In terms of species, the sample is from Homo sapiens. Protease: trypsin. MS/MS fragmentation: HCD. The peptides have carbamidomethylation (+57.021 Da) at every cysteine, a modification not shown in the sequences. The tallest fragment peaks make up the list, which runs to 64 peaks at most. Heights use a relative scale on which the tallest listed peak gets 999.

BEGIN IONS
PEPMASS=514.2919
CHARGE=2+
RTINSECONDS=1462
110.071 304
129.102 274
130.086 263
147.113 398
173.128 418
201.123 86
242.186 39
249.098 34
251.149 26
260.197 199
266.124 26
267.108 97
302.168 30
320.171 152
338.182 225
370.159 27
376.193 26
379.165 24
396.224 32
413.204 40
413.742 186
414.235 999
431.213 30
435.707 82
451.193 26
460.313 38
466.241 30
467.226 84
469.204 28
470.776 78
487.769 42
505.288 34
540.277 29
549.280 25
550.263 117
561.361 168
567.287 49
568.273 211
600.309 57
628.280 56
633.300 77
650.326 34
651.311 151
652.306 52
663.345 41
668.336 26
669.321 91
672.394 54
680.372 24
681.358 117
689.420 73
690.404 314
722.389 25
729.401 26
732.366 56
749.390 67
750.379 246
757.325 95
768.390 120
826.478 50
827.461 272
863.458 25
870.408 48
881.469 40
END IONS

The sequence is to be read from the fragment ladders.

The precursor's neutral mass is 1026.569 Da, given m/z 514.2919 and charge 2+.

y fragments, read from the C-terminus, starting with one water and one proton (19.018):
y1 147.113: +128.095 = K
y2 260.197: +113.084 = L/I
y4 460.313: +200.116 = tentatively L/I + S, or T + V, order unknown
y5 561.361: +101.048 = T
y6 690.404: +129.043 = maybe E
y7 827.461: +137.057 = H
Step from the last y ion to MH+: 200.12 = tentatively L/I + S, or T + V, order unknown

In the b series, reading runs from the N-terminus and begins at a proton (1.007):
b2 201.123: +200.116 = tentatively L/I + S, or T + V, order unknown
b3 338.182: +137.059 = H
b4 467.226: +129.044 = maybe E
b5 568.273: +101.047 = T
b6 669.321: +101.048 = T
b7 768.390: +99.069 = V
b8 881.469: +113.079 = L/I
Gap between the last b ion and the whole peptide (MH+, less water): 128.10 = K

Sequence with mass gaps: [gap 200.116]H[gap 129.044]TTVLK. L stands for leucine or isoleucine, which have the same mass.

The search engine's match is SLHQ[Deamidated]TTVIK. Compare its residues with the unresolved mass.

The gap of 200.116 is SL, calculated 200.116.
The gap of 129.044 is Q[Deamidated], calculated 129.043.
Calculated mass 1026.571 Da; observed 1026.569 Da.

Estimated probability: 99%
Peak labels: Imm-H at 110.071; y1-H2O at 129.102; y1-NH3 at 130.086; y1 at 147.113; a2 at 173.128; b2 at 201.123; y2-H2O at 242.186; internal LH at 251.149; y2 at 260.197; internal HQ[Deamidated] at 267.108; b3-H2O at 320.171; b3 at 338.182; y7 2+ at 414.235; internal Q[Deamidated]TTV at 431.213; y4 at 460.313; b4 at 467.226; internal HQ[Deamidated]TT at 469.204; y8 2+ at 470.776; p-H2O 2+ at 505.288; a5 at 540.277; b5-H2O at 550.263; y5 at 561.361; b5 at 568.273; b6-H2O at 651.311; b6 at 669.321; y6-H2O at 672.394; y6 at 690.404; b7-H2O at 750.379; b7 at 768.390; y7 at 827.461; b8-H2O at 863.458; b8 at 881.469